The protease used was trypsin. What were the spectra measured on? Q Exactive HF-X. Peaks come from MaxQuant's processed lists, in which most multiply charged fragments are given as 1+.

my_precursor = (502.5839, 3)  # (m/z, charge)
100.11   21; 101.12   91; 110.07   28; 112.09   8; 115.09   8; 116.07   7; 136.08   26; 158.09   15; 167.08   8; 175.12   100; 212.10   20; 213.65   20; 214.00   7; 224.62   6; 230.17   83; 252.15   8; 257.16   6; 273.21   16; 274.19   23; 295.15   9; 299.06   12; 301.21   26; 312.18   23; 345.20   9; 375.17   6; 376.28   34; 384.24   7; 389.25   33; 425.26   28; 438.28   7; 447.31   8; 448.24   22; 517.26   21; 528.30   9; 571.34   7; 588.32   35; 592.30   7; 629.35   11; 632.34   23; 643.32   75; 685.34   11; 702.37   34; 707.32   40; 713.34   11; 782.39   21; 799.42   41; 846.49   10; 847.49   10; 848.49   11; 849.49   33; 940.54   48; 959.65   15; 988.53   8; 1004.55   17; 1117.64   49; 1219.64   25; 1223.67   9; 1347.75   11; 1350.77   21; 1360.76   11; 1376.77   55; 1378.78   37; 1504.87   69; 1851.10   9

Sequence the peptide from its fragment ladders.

The 3+ precursor ion, m/z 502.5839, has neutral mass 1504.730 Da.

Stepping through the y ions from the C-terminus, beginning from water plus a proton (19.018):
y1 175.12: +156.10 = R
y2 312.18: +137.06 = H
y3 425.26: +113.08 = L/I
y4 588.32: +163.06 = Y
y5 702.37: +114.05 = N
y6 799.42: +97.05 = P
Remainder from the last y ion to MH+: 706.32 = an unassigned stretch

b ladder (N-terminus first), start = proton (1.007):
b1 301.21: +300.20 = A with the terminal +229.16
b2 448.24: +147.03 = M(+15.99)
b4 592.30: +144.06 = possibly G + S (order not shown)
b5 707.32: +115.02 = D

The steps fix [TMT6plex]-AM[Oxidation][144.06]DPNYLHR, where a mass stands for residues that they leave open. Each L may be isoleucine.

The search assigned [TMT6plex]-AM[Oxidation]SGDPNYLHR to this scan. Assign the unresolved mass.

144.06: SG, 144.053 by calculation
Whole peptide: calculated 1504.730 Da, measured 1504.730.

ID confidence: 0.99
Fragment ions: 110.07: imm. H, 112.09: imm. R-NH3, 136.08: imm. Y, 158.09: y1-NH3, 175.12: y1, 230.17: cleaved tag, 273.21: a1, 295.15: y2-NH3, 301.21: b1, 312.18: y2, 375.17: PNY internal, 384.24: b2-CH4SO, 425.26: y3, 448.24: b2, 517.26: b3-H2O, 528.30: b4-CH4SO, 588.32: y4, 592.30: b4, 643.32: b5-CH4SO, 685.34: y5-NH3, 702.37: y5, 707.32: b5, 782.39: y6-NH3, 799.42: y6